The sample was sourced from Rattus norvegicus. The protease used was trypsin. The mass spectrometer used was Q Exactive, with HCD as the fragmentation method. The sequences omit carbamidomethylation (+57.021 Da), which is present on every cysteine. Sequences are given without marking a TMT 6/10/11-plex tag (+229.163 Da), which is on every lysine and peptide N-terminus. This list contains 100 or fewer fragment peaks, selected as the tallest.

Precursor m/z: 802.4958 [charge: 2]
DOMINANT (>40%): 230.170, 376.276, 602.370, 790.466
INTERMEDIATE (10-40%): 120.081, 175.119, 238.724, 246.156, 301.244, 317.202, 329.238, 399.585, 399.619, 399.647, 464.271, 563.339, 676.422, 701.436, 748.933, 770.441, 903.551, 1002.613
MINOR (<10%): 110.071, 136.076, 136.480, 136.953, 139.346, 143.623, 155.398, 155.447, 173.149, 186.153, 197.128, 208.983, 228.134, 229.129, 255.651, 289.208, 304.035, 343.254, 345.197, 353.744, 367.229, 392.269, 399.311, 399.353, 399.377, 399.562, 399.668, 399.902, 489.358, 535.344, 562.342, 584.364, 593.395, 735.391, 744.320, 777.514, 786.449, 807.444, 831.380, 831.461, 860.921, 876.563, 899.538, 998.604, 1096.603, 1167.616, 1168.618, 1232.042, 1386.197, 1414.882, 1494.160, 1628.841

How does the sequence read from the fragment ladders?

The neutral mass of the precursor (m/z 802.4958, 2+) is 1602.977 Da.

The y-ion series, read from the C-terminus, with a start of 19.018 (water plus a proton):
y1 376.276: +357.258 = K(+229.16)
y3 602.370: +226.094 = a gap, perhaps E + P
y4 701.436: +99.066 = V
Beyond the last y ion, up to the whole peptide (MH+): 902.55 = a gap that this step does not resolve

Start at 1.007 (a proton) and follow the b series from the N-terminus:
b1 317.202: +316.195 = S with the terminal +229.16
b2 464.271: +147.069 = F
b3 563.339: +99.068 = V
b4 676.422: +113.083 = L/I
b5 790.466: +114.044 = N
b6 903.551: +113.085 = L/I
b7 1002.613: +99.062 = V
Gap from the last b ion to MH+ - H2O: 583.36 = a gap that this step does not resolve

The steps fix SFVLNLV<gap 226.094>K, where a mass stands for residues that they leave open. Read L as L or I.

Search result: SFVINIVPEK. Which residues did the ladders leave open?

PE accounts for the 226.094 gap (calc. 226.095).
The peptide's calculated mass is 1602.975 Da.

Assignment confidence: 99%
Fragment ions: y1 = 376.28, y3 = 602.37, y4 = 701.44, b1 = 317.20, b2 = 464.27, b3 = 563.34, b4 = 676.42, b5 = 790.47, b6 = 903.55, b7 = 1002.61, y3-H2O = 584.36, a1 = 289.21, a3 = 535.34, int. VP = 197.13, int. IN = 228.13, imm(F) = 120.08, cleaved tag = 230.17